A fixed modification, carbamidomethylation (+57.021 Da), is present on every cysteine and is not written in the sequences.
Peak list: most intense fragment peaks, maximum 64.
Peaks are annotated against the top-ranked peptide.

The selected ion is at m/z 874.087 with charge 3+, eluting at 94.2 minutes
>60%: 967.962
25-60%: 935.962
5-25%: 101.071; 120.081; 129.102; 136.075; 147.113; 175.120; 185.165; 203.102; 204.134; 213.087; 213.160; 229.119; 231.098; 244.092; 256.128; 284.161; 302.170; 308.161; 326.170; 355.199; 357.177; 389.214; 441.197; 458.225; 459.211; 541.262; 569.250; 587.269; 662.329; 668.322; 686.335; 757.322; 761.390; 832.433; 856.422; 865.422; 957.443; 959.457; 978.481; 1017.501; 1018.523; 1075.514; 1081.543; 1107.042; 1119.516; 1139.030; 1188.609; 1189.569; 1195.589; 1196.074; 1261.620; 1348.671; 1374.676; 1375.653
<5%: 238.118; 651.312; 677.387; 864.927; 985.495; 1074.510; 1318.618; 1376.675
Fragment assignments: 175.120 = y1, 978.481 = y9, 1261.620 = y12, 967.962 = y17++, 1017.501 = y18++, 1081.543 = y19++, 1139.030 = y20++, 1195.589 = y21++, 231.098 = b2, 459.211 = b4, 587.269 = b5, 686.335 = b6, 1075.514 = y10-H2O, 935.962 = y17-CH4SO++, 959.457 = y17-NH3++, 985.495 = y18-CH4SO++, 1107.042 = y20-CH4SO++, 213.087 = b2-H2O, 326.170 = b3-H2O, 441.197 = b4-H2O, 569.250 = b5-H2O, 668.322 = b6-H2O, 203.102 = a2, 229.119 = LD internal, 244.092 = DQ internal, 357.177 = LDQ internal, 458.225 = TLDQ internal, 101.071 = immonium Q, 136.075 = immonium Y
Match: ETLDQVPEQYRPADGM[Oxidation]WTGIAAR - 0.90
Elemental formula: C113H174N32O38S
Calculated monoisotopic mass: 2619.2388 Da
Explained intensity: 59%
From protein: Iron(III)-binding periplasmic protein (fbpA, Q1MAH1)
Species: Rhizobium johnstonii
Order taken from the database: E1-T2, P7-R11, P12-D14, G15-A22

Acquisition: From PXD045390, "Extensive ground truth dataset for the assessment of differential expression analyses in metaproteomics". Digestion was done with trypsin. The peptide ions were fragmented by HCD; the mass spectrometer was Orbitrap Exploris 480.